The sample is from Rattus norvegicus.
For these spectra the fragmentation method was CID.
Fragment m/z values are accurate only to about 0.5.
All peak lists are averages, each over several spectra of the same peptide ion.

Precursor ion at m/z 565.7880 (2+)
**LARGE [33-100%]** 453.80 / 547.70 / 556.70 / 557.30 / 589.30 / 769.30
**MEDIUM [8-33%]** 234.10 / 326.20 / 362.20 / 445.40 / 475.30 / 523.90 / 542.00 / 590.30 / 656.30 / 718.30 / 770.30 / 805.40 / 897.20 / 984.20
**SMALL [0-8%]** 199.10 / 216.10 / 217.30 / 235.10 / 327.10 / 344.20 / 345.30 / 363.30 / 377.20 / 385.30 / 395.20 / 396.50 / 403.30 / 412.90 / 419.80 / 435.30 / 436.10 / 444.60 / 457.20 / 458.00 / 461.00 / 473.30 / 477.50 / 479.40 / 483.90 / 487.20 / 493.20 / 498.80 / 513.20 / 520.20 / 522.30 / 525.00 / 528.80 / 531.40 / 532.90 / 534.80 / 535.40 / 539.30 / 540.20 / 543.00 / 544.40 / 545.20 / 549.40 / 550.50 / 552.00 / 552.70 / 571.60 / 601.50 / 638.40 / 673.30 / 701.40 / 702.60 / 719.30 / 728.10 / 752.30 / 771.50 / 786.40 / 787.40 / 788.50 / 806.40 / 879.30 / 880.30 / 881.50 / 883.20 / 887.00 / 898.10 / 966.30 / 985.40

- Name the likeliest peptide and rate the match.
  Q[-17.0265]LTSENLQSK
Confidence: 99%
Close rivals: nothing close

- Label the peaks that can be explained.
  234.10 is y2; 326.20 is b3; 344.20 is y3-18; 362.20 is y3; 363.30 is y3 iso1; 395.20 is b4-18; 453.80 is y8^2; 457.20 is y4-18; 475.30 is y4; 542.00 is b5; 543.00 is b5 iso1; 556.70 is precursor-18^2; 589.30 is y5; 590.30 is y5 iso1; 656.30 is b6; 701.40 is y6-17; 702.60 is y6-17 iso1; 718.30 is y6; 719.30 is y6 iso1; 752.30 is b7-17; 769.30 is b7; 770.30 is b7 iso1; 787.40 is y7-18; 805.40 is y7; 806.40 is y7 iso1; 879.30 is b8-18; 880.30 is b8-17; 897.20 is b8; 898.10 is b8 iso1; 984.20 is b9

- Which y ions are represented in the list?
  y2, y3, y4, y5, y6, y7 and y8.